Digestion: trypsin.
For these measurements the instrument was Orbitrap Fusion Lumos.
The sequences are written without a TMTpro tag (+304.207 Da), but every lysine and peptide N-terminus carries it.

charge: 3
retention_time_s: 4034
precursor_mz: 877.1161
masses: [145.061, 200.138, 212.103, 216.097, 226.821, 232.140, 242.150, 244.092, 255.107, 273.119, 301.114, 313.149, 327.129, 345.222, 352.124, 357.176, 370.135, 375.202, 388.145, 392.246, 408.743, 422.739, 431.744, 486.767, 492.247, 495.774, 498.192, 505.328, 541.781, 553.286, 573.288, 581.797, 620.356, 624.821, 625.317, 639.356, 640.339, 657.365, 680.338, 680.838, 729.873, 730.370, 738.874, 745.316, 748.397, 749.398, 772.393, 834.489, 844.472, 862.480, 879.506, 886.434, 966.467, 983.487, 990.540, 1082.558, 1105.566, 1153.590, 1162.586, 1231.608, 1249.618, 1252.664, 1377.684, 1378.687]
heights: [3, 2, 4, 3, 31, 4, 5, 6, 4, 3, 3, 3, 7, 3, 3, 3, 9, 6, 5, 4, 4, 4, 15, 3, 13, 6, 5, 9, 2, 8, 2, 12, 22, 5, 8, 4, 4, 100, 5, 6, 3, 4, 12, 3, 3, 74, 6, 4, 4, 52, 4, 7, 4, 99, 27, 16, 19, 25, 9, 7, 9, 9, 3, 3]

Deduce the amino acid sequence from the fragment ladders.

In neutral form, the 3+ precursor at m/z 877.1161 has a mass of 2628.326 Da.

y ions read from the C-terminal end; the starting point is water plus a proton (19.018):
y2 232.140: +213.122 = perhaps G + R, or N + V (order unknown)
y3 345.222: +113.082 = L/I
y? 657.365: +312.143 = residues not identified by this step
y? 772.393: +115.028 = D
y? 886.434: +114.041 = N
y? 983.487: +97.053 = P
y? 1082.558: +99.071 = V
y? 1153.590: +71.032 = A
y? 1252.664: +99.074 = V
Gap between the last y ion and the whole peptide (MH+): 1376.67 = residues not identified by this step

b series | from N-terminus | start H+ (1.007):
b1 392.246: +391.239 = S with the terminal +304.21
b2 505.328: +113.082 = L/I
b3 620.356: +115.028 = D
b4 749.398: +129.042 = E
b5 862.480: +113.082 = L/I
b6 990.540: +128.060 = Q
b7 1105.566: +115.026 = D
b8 1162.586: +57.020 = G
b9 1249.618: +87.032 = S
b10 1377.684: +128.066 = Q

So far the sequence reads SLDELQDGSQVAVPND<gap 312.143>L<gap 213.122>, with masses in place of the unread parts. L is written for L/I.

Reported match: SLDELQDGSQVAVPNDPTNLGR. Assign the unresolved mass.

The gap of 312.143 is PTN, calculated 312.143.
The gap of 213.122 is GR, calculated 213.123.
The peptide's calculated mass is 2628.332 Da.

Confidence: very high
Matched peaks: 232.140 = y2 +GR; 345.222 = y3 +L; 657.365 = y6 +PTN; 772.393 = y7 +D; 886.434 = y8 +N; 983.487 = y9 +P; 492.247 = y9++; 1082.558 = y10 +V; 541.781 = y10++; 1153.590 = y11 +A; 1252.664 = y12 +V; 392.246 = b1 +S; 505.328 = b2 +L; 620.356 = b3 +D; 749.398 = b4 +E; 862.480 = b5 +L; 990.540 = b6 +Q; 1105.566 = b7 +D; 1162.586 = b8 +G; 1249.618 = b9 +S; 1377.684 = b10 +Q; 639.356 = y6-H2O; 640.339 = y6-NH3; 966.467 = y9-NH3; 844.472 = b5-H2O; 1231.608 = b9-H2O; 834.489 = a5; 145.061 = int. GS; 212.103 = int. PN; 216.097 = int. SQ; 242.150 = int. LQ; 244.092 = int. QD; 255.107 = int. GSQ-H2O; 273.119 = int. GSQ; 301.114 = int. QDG; 313.149 = int. PTN; 327.129 = int. PND; 357.176 = int. LQD; 388.145 = int. QDGS; 1378.687 = b10 isotope